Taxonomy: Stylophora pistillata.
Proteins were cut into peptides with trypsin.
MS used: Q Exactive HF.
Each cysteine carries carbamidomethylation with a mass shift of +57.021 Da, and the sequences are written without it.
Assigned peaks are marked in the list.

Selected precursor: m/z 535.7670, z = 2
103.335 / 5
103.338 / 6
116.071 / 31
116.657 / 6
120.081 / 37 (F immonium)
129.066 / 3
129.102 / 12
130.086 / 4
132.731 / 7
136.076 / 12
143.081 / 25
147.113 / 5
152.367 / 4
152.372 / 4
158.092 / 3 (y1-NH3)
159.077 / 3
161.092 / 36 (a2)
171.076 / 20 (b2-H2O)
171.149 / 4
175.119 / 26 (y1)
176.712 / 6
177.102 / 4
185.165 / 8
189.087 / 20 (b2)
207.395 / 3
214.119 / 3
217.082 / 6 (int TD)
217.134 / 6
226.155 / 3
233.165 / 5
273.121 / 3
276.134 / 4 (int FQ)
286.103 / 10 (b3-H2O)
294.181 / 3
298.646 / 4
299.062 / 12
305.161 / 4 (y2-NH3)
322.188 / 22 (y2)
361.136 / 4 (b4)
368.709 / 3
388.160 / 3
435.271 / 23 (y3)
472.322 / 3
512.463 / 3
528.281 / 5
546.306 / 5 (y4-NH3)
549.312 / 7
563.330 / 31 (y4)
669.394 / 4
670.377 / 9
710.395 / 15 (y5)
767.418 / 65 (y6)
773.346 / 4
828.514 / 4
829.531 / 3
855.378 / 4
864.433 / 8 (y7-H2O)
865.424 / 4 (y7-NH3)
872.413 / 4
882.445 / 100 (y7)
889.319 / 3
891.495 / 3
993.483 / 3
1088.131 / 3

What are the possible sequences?
STDGFQIFR
Confidence in the match: 99%
Runners-up: n/a

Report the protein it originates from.
Uncharacterized protein (AWC38_SpisGene18357, A0A2B4RG31), residues 14 to 22.

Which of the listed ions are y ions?
y1, y2, y3, y4, y5, y6 and y7.